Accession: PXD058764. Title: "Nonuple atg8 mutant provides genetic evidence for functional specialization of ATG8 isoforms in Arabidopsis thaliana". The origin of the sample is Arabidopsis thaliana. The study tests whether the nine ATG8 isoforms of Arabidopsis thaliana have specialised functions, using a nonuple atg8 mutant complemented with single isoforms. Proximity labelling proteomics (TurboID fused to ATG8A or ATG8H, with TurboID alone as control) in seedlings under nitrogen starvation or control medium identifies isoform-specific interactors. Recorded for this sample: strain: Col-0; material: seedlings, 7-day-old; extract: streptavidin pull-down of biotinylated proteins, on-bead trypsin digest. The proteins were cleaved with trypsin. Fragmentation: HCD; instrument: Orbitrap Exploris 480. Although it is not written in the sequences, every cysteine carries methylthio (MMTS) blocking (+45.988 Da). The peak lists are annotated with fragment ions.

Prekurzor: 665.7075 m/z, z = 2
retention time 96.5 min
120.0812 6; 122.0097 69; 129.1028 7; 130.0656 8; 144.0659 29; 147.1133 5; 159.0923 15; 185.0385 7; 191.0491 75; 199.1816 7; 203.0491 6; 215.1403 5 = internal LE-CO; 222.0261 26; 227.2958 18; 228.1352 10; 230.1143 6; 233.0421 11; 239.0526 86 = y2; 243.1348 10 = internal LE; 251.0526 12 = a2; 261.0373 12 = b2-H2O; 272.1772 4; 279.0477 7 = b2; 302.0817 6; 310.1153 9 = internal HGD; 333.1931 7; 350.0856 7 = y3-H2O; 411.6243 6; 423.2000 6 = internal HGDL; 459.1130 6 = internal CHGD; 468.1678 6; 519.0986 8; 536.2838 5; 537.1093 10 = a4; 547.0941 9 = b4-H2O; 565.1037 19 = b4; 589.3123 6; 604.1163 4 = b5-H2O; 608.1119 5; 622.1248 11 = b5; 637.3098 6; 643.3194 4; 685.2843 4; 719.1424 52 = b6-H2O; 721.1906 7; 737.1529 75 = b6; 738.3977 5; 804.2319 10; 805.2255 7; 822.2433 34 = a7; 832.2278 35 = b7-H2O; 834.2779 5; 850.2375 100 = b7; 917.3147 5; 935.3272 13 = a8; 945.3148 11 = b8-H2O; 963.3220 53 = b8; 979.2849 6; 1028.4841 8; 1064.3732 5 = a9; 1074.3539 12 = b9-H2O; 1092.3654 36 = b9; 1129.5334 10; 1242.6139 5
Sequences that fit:
1) ECCHGDLLECA 99%
Modifications: only the fixed ones
Monoisotopic mass: 1329.3990 Da
Share of listed intensity explained: 59%
Bond coverage: 7 of 10
Termini: one end was not made by the enzyme
Order not fixed by the main ion series: E1-C2, C3-H4, C10-A11